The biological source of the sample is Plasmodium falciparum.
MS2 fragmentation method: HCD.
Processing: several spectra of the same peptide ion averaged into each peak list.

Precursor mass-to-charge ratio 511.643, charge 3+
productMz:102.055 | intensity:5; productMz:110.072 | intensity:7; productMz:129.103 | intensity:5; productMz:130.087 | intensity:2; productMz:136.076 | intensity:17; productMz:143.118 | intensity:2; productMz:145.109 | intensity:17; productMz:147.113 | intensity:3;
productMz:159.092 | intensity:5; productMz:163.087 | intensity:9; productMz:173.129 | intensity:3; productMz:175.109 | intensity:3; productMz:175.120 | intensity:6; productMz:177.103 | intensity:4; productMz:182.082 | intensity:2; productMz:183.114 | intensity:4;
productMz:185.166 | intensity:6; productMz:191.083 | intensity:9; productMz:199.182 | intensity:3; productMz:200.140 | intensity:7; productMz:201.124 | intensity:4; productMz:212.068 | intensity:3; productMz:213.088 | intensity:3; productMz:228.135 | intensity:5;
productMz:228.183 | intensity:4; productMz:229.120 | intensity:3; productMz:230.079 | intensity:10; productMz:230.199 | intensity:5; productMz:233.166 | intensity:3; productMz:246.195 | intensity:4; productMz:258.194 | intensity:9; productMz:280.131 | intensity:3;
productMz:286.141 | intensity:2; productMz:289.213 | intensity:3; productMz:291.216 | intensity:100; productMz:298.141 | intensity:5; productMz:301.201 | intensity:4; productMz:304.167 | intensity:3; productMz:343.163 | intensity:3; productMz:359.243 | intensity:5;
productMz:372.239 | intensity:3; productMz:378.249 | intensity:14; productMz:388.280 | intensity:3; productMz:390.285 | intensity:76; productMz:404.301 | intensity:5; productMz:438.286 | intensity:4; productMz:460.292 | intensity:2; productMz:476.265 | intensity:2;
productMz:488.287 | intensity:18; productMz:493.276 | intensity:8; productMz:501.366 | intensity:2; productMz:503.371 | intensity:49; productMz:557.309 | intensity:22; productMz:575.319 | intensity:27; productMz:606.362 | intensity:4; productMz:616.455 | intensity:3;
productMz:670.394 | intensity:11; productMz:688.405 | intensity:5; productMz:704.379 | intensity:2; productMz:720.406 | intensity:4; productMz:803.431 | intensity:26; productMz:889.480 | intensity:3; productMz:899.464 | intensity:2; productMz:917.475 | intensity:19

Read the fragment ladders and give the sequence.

Precursor at m/z 511.643 and 3+, hence neutral mass 1531.907 Da.

The y series goes from the C-terminus, and its starting value is water plus a proton (19.018):
y1 291.216: +272.198 = K(+144.10)
y2 390.285: +99.069 = V
y3 503.371: +113.086 = L/I
y4 616.455: +113.084 = L/I
MH+ exceeds the last y ion by 916.46, corresponding to a gap that this step does not resolve

The b ions, taken from the N-terminus, build up from a proton (1.007):
b1 258.194: +257.187 = L/I with the terminal +144.10
b2 359.243: +101.049 = T
b3 488.287: +129.044 = E
b4 575.319: +87.032 = S
b5 688.405: +113.086 = L/I
b6 803.431: +115.026 = D
b7 917.475: +114.044 = N

(itraq4)-LTESIDNILVK(itraq4) matches; calculated mass 1531.906 Da. The steps do not tell L from I, so the letters chosen there are not shown by the ladders.

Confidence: confident, 99%
Peaks accounted for: 102.055 imm E, 145.109 cleaved tag, 173.129 SI-CO internal, 183.114 SI-H2O internal, 200.140 NI-CO internal, 201.124 SI internal, 228.135 NI internal, 229.120 ID internal, 230.079 DN internal, 230.199 a1, 258.194 b1, 291.216 y1, 343.163 IDN internal, 359.243 b2, 390.285 y2, 460.292 a3, 488.287 b3, 503.371 y3, 557.309 b4-H2O, 575.319 b4, 616.455 y4, 670.394 b5-H2O, 688.405 b5, 803.431 b6, 889.480 a7, 899.464 b7-H2O, 917.475 b7